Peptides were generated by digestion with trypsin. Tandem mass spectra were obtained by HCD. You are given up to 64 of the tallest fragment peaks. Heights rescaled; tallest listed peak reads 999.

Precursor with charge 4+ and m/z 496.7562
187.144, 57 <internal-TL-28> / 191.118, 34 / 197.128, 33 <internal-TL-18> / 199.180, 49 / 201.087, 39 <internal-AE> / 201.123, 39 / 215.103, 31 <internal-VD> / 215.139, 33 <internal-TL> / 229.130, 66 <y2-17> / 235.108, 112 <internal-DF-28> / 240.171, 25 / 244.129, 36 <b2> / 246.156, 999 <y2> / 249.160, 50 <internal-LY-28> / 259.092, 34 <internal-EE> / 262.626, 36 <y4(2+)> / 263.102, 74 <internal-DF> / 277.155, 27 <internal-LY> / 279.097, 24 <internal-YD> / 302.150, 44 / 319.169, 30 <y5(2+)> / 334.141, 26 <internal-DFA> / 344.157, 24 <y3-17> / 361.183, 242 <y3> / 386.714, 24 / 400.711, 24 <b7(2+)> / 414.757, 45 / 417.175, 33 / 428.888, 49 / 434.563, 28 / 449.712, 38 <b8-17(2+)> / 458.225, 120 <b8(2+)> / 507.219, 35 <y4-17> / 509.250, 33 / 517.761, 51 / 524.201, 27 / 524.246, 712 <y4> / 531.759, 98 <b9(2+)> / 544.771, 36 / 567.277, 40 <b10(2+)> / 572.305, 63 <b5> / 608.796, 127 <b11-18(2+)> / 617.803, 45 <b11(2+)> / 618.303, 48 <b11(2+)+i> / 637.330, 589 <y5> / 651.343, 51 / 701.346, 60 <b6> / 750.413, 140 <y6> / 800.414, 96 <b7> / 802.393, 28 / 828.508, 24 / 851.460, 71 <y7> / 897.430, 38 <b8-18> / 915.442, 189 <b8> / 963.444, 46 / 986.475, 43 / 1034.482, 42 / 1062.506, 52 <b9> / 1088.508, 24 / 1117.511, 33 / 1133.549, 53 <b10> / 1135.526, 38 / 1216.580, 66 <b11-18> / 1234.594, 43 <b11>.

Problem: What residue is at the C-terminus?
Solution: Arginine, written R.

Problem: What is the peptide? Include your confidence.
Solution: KDKAEEVDFATLLYDAR, firm

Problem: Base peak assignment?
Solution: The ion at m/z 246.156 is y2, corresponding to the last 2 residues (AR), charge 1+.

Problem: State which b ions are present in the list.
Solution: b2, b5, b6, b7, b8, b9, b10 and b11.

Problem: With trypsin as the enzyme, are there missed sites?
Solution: Yes; the enzyme missed 2, after K1 and K3.